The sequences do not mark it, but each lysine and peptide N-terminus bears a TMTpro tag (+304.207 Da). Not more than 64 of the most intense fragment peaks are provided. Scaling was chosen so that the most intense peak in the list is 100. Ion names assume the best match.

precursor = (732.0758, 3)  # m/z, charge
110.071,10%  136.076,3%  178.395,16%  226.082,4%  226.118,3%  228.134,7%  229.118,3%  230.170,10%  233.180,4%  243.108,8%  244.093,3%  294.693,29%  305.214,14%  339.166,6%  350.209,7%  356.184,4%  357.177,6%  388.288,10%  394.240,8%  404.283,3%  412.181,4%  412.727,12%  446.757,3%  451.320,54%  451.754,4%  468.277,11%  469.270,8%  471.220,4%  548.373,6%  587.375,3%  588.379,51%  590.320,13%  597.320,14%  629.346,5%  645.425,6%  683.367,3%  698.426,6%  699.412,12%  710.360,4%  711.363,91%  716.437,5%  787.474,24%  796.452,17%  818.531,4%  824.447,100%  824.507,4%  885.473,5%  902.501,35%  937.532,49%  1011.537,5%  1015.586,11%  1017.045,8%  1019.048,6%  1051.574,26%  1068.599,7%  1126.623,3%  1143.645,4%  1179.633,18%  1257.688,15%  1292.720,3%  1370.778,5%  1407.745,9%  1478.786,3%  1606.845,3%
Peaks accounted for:
451.320 → y1
588.379 → y2
294.693 → y2++
716.437 → y3
787.474 → y4
394.240 → y4++
902.501 → y5
451.754 → y5++
1015.586 → y6
1143.645 → y7
1257.688 → y8
629.346 → y8++
1370.778 → y9
468.277 → b1
597.320 → b2
711.363 → b3
824.447 → b4
937.532 → b5
1051.574 → b6
1179.633 → b7
1292.720 → b8
1407.745 → b9
1478.786 → b10
1606.845 → b11
698.426 → y3-H2O
699.412 → y3-NH3
350.209 → y3-NH3++
885.473 → y5-NH3
1126.623 → y7-NH3
683.367 → a3
796.452 → a4
226.082 → int(EN-H2O)
228.134 → int(NI)
229.118 → int(ID)
243.108 → int(NQ)
244.093 → int(EN)
339.166 → int(ENI-H2O)
357.177 → int(ENI)
471.220 → int(NQID)
110.071 → H immonium
136.076 → Y immonium
305.214 → tag ion
ID: YENIINQIDAQHK
Certainty: confident, 99%
Competing matches: none found
PTMs: only the fixed ones; Elemental formula: C85[13C]14H158N22[15N]4O29; Calculated monoisotopic mass: 2193.2039 Da; Bonds covered: 12 of 12; Protein match: Protein SSO2 (SSO2, P39926); Taxon: Saccharomyces cerevisiae; Residues whose order the peaks leave open: none

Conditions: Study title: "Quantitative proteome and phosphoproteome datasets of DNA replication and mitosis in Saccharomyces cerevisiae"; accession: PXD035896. Sampled organism(s): Saccharomyces cerevisiae. Digestion enzyme: trypsin. These are HCD spectra.